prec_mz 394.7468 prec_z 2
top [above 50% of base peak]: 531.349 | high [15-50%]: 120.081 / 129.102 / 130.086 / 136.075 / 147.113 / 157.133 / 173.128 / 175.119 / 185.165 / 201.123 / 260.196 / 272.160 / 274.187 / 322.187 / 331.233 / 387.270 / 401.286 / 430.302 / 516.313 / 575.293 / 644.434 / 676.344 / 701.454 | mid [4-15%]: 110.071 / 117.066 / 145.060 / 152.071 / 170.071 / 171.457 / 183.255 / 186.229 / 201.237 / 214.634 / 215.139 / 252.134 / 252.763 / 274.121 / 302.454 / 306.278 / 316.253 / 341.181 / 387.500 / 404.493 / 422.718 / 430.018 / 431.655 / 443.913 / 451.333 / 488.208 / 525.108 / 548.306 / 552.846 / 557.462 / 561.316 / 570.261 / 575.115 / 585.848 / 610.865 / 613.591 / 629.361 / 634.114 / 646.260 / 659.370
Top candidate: SGITVALK
Confidence: 99%
Modifications: none
Formula: C35H65N9O11
Precursor mass error: -1.7 ppm
Intensity explained: 37%
Protein: Protein kinase domain-containing protein (CHLRE_12g537400v5, A0A2K3D589)
Protein positions: 243-250
Organism: Chlamydomonas reinhardtii
Precursor neutral mass: 787.479 Da
Explained peaks:
* 147.113 = y1
* 260.196 = y2
* 331.233 = y3
* 430.302 = y4
* 531.349 = y5
* 644.434 = y6
* 701.454 = y7
* 145.060 = b2
* 129.102 = y1-H2O
* 130.086 = y1-NH3
* 341.181 = b4-H2O
* 117.066 = a2
* 272.160 = internal GIT

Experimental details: Species sampled: Chlamydomonas reinhardtii. Sample details: material: soluble secretome of mating gametes; extract: SDS-PAGE gel slice, tryptic digest. Digestion of the proteins employed trypsin. Spectra were acquired on Orbitrap Fusion.